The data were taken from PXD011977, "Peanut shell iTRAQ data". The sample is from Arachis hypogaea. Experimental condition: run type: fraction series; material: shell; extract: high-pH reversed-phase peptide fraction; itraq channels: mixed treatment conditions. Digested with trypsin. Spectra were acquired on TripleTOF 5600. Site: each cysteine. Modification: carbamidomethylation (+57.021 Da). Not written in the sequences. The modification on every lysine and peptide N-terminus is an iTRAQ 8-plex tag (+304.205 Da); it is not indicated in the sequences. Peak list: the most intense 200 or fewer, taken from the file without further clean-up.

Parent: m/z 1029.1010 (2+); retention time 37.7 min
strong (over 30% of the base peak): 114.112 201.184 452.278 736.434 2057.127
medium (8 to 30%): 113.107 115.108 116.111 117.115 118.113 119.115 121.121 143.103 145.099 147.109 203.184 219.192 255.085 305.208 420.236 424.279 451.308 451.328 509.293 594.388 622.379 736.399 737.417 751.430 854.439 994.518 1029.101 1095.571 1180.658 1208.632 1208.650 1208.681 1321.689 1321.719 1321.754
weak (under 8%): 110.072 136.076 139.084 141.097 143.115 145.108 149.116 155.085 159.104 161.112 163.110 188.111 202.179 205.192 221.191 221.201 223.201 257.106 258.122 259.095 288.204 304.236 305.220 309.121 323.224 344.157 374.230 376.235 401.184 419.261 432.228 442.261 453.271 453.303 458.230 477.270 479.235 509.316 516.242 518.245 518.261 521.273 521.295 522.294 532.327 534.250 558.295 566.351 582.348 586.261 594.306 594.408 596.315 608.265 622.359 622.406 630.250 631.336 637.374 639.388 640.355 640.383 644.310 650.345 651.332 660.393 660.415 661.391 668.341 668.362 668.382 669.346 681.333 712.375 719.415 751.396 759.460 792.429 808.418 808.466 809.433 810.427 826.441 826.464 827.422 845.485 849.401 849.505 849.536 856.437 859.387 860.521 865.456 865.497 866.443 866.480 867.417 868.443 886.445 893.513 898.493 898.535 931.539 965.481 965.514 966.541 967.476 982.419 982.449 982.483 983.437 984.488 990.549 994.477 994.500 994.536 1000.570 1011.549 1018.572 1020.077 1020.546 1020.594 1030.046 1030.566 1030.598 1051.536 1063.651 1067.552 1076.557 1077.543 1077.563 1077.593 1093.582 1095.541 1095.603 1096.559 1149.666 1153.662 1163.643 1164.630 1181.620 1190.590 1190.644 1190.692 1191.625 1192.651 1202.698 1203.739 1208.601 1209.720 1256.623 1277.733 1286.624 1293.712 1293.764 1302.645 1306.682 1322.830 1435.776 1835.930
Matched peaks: 113.11 reporter ion | 114.11 reporter ion | 115.11 reporter ion | 116.11 reporter ion | 117.12 reporter ion | 118.11 reporter ion | 119.12 reporter ion | 121.12 reporter ion | 424.28 a1 | 452.28 b1 | 509.29 b2 | 532.33 y7(2+) | 582.35 y2 | 594.39 a3 | 622.36 y3-NH3 | 622.38 b3 | 639.39 y3 | 719.42 y4-NH3 | 736.43 y4 | 751.43 b4 | 808.47 b5 | 849.51 y5 | 865.46 b6 | 994.52 b7 | 1020.08 precursor-H2O(2+) | 1020.55 precursor-NH3(2+) | 1063.65 y7 | 1077.54 b8-H2O | 1095.57 b8 | 1190.64 b9-H2O | 1208.65 b9 | 1321.72 b10 | 1435.78 y11
Peptide matches:
* FGLEGGETLIPGMK: 99%
Modifications: only the fixed ones | Chemical formula: C79[13C]14H153N21[15N]2O26S | Precursor error: +18.8 ppm | Intensity explained: 35% | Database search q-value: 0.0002 | Measured neutral mass: 2056.187 Da | Stretches of unproven order: M13-K14